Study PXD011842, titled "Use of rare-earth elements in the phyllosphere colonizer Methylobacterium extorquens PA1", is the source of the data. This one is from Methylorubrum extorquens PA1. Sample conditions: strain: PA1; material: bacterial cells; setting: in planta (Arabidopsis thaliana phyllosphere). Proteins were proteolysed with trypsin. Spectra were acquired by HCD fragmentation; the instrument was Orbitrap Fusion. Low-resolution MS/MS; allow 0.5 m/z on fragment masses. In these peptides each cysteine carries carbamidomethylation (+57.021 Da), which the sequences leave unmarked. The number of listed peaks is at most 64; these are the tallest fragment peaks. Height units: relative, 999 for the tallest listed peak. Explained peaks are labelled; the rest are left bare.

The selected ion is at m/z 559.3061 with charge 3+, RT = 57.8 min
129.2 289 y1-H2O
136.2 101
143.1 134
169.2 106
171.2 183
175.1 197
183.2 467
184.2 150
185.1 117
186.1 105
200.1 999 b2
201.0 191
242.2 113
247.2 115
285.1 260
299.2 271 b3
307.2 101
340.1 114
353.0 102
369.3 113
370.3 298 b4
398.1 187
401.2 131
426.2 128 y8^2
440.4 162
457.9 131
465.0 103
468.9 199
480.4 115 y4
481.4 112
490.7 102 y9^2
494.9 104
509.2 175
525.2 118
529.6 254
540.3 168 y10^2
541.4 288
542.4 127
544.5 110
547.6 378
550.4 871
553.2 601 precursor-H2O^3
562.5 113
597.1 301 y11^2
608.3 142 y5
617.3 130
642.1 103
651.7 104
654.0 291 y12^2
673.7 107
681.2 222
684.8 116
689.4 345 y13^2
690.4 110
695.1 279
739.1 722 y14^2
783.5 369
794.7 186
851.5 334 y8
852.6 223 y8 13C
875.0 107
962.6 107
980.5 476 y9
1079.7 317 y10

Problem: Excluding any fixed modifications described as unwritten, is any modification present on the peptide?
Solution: No modification to report.

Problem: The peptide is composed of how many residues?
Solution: 16 residues in total.

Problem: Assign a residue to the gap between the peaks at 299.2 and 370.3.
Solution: The distance between the peaks is 71.1, which fits the residue mass of alanine (A), 71.0.

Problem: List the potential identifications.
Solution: AQVANLVEGVSKGFEK (secure, 99%)

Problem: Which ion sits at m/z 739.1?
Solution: Ion: y14^2. m/z: 739.1. Corresponds to the last 14 residues (VANLVEGVSKGFEK), charge 2+.

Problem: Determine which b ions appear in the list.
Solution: b2, b3 and b4.